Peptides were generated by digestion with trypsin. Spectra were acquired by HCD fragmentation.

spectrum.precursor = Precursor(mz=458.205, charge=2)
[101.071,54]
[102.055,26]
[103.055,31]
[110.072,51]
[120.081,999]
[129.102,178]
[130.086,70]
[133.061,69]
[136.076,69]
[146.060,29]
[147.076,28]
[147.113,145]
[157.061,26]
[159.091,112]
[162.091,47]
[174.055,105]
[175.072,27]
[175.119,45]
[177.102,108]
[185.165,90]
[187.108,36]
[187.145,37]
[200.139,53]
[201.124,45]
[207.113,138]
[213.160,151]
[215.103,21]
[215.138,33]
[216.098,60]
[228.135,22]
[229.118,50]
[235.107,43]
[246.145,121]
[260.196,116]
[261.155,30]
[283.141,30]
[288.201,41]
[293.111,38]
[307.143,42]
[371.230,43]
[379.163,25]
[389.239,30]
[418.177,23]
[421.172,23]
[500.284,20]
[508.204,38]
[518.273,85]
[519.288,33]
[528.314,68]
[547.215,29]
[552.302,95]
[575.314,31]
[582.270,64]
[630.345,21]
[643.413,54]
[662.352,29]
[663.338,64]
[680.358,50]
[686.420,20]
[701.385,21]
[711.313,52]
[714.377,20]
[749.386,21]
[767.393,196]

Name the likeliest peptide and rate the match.
GFFQEC[Carbamidomethyl]K
Probability: 85%
Alternative assignments: none close

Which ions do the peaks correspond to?
120.08,imm(F)
129.10,y1-H2O
147.11,y1
177.10,a2
130.09,y1-NH3
101.07,imm(Q)
711.31,y5
307.14,y2
547.22,y4-NH3
102.06,imm(E)
418.18,y3-H2O

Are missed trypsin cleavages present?
There are none.